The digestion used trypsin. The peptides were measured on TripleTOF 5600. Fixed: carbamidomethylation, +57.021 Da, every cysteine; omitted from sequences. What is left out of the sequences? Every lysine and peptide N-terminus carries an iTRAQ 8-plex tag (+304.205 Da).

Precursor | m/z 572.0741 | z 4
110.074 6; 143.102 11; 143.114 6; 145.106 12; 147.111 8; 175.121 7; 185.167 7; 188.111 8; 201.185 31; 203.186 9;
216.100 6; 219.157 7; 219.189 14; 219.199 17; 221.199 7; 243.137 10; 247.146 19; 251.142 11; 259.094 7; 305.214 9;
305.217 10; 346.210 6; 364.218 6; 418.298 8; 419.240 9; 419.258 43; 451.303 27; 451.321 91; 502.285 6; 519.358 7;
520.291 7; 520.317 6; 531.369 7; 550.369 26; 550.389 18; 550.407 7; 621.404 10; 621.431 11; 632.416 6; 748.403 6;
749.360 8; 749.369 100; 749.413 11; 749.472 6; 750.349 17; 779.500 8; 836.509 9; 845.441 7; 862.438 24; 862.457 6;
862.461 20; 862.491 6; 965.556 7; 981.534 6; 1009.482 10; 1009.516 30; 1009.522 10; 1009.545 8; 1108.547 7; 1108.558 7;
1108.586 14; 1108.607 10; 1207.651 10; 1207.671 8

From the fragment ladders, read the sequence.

The precursor has m/z 572.0741 and charge 4+, which gives a neutral mass of 2284.267 Da.

Series: y; read from: C-terminus; start: water plus a proton (19.018):
y1 451.321: +432.303 = K(+304.21)
y2 550.389: +99.068 = V
y3 621.431: +71.042 = A
y? 749.472: +128.041 = a gap that could be Q, or A + G
y? 836.509: +87.037 = S
y? 965.556: +129.047 = E
From: last y ion; to: whole peptide (MH+); difference: 1319.72 = residues not identified by this step

b ions read from the N-terminal end; the starting point is a proton (1.007):
b1 419.258: +418.251 = N with the terminal +304.21
b? 749.369: +330.111 = residues not identified by this step
b? 862.457: +113.088 = L/I
b? 1009.522: +147.065 = F
b? 1108.586: +99.064 = V
b? 1207.671: +99.085 = V

Between the cleavages of b 1207.671 and y 965.556, by the precursor mass: 113.05 = L/I

Together the steps give N(330.111 Da)LFVVLES(128.041 Da)AVK, with each open stretch written as its mass. Each L may be isoleucine.

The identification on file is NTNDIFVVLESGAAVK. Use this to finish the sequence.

The gap of 330.111 is TND, calculated 330.118.
The gap of 128.041 is GA, calculated 128.059.
The whole peptide comes to 2284.289 Da, against 2284.267 measured.

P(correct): 99%
Assignments: intact tag = 305.214, internal FVV = 346.210, b1 = 419.258, y1 = 451.321, b2-H2O = 502.285, y2 = 550.389, y3 = 621.431, b4 = 749.369, y5 = 749.472, y6 = 836.509, b5-NH3 = 845.441, b5 = 862.457, y7 = 965.556, a6 = 981.534, b6 = 1009.522, b7 = 1108.586, b8 = 1207.671